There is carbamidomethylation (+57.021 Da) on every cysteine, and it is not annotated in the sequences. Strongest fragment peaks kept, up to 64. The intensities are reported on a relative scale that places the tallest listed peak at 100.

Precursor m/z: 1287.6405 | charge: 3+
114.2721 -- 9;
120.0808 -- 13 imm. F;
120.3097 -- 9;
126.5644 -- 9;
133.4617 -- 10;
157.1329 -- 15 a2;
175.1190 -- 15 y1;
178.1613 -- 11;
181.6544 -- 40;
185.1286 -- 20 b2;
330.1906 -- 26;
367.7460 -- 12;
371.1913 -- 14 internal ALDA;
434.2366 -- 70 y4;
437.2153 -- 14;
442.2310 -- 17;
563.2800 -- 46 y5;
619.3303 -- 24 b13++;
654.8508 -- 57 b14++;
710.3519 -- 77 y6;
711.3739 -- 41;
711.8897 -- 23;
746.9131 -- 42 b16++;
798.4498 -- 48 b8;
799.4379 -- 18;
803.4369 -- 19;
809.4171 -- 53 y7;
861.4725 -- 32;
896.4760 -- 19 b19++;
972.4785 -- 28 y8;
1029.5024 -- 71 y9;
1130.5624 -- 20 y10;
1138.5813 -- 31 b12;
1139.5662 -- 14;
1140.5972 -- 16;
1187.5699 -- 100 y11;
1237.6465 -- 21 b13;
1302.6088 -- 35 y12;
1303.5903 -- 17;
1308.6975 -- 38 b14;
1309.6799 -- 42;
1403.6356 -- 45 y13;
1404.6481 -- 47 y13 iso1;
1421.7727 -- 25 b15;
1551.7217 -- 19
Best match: AIESAGLRPGADVALALDAAATEFFTDGTGYVFEGTTR
Match probability: 99%
PTMs: none; Elemental formula: C171H262N44O58; Theoretical neutral mass: 3859.8905 Da; Explained intensity: 71%; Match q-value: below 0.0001; From protein: Enolase (eno, P9WNL1); Protein positions: 224-261; Species: Mycobacterium tuberculosis

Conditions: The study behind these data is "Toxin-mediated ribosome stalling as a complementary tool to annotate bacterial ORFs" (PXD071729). The sample analysed here came from Mycobacterium tuberculosis H37Rv. Proteins were subjected to digestion with trypsin. Instrument | Orbitrap Eclipse.